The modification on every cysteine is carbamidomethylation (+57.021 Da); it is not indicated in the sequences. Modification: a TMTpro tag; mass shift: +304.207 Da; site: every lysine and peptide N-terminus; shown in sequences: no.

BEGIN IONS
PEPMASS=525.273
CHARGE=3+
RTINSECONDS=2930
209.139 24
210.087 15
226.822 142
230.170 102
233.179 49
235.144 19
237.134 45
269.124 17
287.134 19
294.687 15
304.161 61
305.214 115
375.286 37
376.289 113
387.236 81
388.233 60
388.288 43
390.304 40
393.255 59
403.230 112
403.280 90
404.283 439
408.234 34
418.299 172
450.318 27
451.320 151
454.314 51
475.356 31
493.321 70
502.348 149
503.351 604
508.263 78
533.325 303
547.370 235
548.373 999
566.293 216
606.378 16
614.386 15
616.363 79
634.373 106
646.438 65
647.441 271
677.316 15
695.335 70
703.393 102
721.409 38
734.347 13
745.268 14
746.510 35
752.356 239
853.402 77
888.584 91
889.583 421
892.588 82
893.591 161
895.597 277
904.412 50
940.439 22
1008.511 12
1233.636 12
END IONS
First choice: IDTSTGEYVER
Confidence: 99%
Formula: C61[13C]7H109N15[15N]2O25
Matched intensity: 26%
Bonds covered: 9 of 10
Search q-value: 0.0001
Taxon: Bdellovibrio bacteriovorus
Precursor neutral mass: 1572.797 Da
Stretches of unproven order: E10-R11
Marked peaks: 533.33 is b2+, 752.36 is y6+, 566.29 is y4+, 418.30 is b1+, 305.21 is tag ion, 403.23 is y3+, 634.37 is b3+, 703.39 is b4-H2O+, 616.36 is b3-H2O+, 853.40 is y7+, 695.34 is y5+, 304.16 is y2+, 390.30 is a1+, 721.41 is b4+, 940.44 is y8+, 287.13 is y2-NH3+, 606.38 is a3+, 734.35 is y6-H2O+, 1008.51 is b7+

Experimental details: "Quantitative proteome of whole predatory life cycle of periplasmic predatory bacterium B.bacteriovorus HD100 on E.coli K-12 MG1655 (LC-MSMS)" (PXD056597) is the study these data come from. The sample originates from Bdellovibrio bacteriovorus HD100. Enzyme: trypsin. Analysis was carried out on Orbitrap Fusion Lumos.